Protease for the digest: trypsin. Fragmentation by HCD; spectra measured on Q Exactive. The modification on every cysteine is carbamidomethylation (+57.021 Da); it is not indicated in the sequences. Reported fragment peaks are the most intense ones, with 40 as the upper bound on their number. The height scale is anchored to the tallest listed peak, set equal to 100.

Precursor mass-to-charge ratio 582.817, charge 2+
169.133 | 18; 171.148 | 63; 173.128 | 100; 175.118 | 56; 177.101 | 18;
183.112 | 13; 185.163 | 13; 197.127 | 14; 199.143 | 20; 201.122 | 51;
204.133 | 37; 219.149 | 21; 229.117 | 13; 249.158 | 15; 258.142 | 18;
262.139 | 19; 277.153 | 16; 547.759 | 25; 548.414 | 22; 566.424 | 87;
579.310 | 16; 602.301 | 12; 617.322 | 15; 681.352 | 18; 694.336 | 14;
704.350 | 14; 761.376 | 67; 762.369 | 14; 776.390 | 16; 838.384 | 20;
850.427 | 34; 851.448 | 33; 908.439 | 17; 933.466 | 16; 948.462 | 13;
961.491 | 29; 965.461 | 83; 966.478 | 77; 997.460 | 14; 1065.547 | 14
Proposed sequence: VVDGLGVAIDGK plus a sodium ion in place of a proton (+21.982 Da), site not determined
Probability: 40%
Neutral mass: 1163.619 Da
What each peak is: y2 = 204.133; y7 = 681.352; y9 = 851.448; y10 = 966.478; y11 = 1065.547; b2 = 199.143; b10 = 961.491; y10-18 = 948.462; a2 = 171.148